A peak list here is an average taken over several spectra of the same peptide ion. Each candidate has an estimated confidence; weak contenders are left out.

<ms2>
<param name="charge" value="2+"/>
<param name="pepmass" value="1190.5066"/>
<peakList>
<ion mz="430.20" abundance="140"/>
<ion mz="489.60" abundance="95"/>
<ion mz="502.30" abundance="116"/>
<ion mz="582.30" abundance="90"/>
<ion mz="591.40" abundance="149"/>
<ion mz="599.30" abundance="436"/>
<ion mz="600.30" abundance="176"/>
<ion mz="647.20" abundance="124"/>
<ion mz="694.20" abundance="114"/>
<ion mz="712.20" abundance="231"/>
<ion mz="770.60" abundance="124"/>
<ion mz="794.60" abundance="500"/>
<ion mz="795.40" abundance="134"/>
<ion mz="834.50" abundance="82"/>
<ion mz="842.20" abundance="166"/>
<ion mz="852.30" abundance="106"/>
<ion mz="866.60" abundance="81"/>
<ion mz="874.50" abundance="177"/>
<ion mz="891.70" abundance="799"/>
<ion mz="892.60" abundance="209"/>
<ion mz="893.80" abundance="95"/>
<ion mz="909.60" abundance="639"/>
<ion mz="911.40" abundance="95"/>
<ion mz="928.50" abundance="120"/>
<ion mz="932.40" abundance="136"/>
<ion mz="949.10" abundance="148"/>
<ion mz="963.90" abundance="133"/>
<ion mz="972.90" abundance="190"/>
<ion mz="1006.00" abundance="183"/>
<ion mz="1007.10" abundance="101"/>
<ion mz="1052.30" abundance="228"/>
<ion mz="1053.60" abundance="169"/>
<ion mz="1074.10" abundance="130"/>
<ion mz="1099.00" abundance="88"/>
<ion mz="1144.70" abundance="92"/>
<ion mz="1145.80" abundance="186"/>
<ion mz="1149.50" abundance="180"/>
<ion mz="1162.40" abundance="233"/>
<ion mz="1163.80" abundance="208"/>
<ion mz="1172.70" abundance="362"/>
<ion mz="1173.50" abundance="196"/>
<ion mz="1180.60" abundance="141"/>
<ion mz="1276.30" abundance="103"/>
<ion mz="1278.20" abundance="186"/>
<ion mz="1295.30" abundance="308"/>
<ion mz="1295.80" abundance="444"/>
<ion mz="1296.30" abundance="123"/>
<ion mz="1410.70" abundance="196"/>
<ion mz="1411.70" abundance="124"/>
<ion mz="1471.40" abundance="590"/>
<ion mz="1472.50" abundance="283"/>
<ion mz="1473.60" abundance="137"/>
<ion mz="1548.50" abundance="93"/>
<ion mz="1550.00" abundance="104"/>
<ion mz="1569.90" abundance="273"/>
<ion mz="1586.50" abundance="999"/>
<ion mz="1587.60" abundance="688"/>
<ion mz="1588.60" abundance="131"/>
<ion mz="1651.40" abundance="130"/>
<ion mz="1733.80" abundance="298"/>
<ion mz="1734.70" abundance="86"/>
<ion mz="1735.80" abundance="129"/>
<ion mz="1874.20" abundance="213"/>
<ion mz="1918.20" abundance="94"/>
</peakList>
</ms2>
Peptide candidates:
* Q[Gln->pyro-Glu]EENDLEEDDRDDFGTAAISK: 0.99
Formula: C97H146N26O44; Taxon: Schizosaccharomyces pombe
Labelled peaks: y5 at 489.60 | b5-NH3 at 582.30 | b5 at 599.30 | b5 13C at 600.30 | y7 at 647.20 | b6-H2O at 694.20 | b6 at 712.20 | y14^2 at 770.60 | y8 at 794.60 | y8 13C at 795.40 | y16^2 at 891.70 | y9 at 909.60 | y17^2 at 949.10 | y18^2 at 1006.00 | b19^2 at 1074.10 | y11 at 1180.60 | y12 at 1295.80 | y13 at 1410.70 | y13 13C at 1411.70 | b12 at 1471.40 | b12 13C at 1472.50 | b13 at 1586.50 | b13 13C at 1587.60 | b14 at 1733.80 | b14 13C at 1734.70

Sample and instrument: Sample source (organism): Schizosaccharomyces pombe. Fragmentation type: CID. Fragment m/z values are accurate only to about 0.5.